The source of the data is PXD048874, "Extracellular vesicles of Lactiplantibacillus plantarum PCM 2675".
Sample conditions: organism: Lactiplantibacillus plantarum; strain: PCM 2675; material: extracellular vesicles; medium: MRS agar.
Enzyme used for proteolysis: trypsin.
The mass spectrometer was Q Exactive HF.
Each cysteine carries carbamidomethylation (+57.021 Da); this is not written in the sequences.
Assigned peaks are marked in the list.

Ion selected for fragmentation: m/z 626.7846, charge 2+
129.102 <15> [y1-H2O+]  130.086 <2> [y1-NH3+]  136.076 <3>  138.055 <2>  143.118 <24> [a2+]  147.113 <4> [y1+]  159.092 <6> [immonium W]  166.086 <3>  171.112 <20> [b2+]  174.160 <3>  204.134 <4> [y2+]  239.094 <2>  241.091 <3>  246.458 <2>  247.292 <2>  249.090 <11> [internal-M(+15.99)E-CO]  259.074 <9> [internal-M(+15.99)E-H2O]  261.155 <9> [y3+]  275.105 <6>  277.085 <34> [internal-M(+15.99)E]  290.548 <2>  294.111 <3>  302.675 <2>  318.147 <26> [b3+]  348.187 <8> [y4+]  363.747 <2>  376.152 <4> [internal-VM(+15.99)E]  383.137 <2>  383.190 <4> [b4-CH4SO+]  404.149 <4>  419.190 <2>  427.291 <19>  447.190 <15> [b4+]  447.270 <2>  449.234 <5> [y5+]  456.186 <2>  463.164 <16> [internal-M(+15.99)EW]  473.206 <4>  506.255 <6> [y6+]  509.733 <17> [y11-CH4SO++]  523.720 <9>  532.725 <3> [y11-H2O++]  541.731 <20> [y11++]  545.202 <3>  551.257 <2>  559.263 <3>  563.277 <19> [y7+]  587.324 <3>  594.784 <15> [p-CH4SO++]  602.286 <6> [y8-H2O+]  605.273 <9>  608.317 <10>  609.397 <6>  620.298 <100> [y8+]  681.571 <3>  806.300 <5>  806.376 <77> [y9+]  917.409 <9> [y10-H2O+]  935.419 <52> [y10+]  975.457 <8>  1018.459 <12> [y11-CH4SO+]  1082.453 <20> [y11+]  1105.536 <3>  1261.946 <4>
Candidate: AVM(+15.99)EWGGGTSGGK [0.99]
Order not fixed by the main ion series: A1-V2